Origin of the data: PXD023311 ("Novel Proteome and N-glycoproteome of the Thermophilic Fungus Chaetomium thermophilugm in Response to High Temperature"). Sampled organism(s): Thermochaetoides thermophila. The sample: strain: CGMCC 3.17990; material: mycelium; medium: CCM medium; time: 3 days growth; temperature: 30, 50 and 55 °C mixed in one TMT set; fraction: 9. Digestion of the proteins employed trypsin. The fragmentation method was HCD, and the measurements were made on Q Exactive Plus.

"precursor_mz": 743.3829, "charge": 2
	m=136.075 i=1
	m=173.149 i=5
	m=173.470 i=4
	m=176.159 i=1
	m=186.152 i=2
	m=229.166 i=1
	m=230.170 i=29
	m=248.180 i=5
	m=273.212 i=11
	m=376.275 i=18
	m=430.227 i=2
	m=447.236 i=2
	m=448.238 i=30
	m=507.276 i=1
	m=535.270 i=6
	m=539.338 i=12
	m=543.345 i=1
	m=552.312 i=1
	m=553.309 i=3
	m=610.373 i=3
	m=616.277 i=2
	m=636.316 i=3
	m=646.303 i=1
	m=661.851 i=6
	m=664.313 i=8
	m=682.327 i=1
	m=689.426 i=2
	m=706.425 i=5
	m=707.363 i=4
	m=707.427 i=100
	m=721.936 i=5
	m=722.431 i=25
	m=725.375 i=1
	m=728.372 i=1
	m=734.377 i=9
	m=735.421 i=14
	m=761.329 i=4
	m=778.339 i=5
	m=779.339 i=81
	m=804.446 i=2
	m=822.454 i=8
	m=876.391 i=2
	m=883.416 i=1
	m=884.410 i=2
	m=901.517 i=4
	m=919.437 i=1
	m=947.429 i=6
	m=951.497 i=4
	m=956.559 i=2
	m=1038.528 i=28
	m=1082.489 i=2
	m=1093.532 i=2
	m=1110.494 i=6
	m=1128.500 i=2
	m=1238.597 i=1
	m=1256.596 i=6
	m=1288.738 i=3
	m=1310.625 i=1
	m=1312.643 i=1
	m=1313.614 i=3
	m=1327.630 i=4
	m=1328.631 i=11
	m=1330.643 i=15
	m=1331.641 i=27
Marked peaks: imm Y at 136.075 | cleaved tag at 230.170 | y1 at 376.275 | b1 at 448.238 | a2 at 507.276 | b2 at 535.270 | y2 at 539.338 | y3 at 610.373 | a3 at 636.316 | b3-H2O at 646.303 | b3 at 664.313 | y4 at 707.427 | precursor-H2O 2+ at 734.377 | b4-H2O at 761.329 | b4 at 779.339 | y5-H2O at 804.446 | y5 at 822.454 | b5 at 876.391 | a6 at 919.437 | b6 at 947.429 | y6 at 951.497 | y7 at 1038.528 | b7 at 1110.494
Call: [TMT6plex]-W[Dioxidation]SEDPAYK[TMT6plex]
Chance of being right: 0.90
Not ruled out: none
Modifications: a TMT 6/10/11-plex tag on the N-terminus, dioxidation on W1 and a TMT 6/10/11-plex tag on K8
Elemental formula: C62[13C]8H102N12[15N]2O21
Calculated monoisotopic mass: 1484.7553 Da
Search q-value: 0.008
Source protein: Thioredoxin (CTHT_0037020, G0S7P1)
Taxon: Chaetomium thermophilum
Observed mass: 1484.751 Da
Order taken from the database: none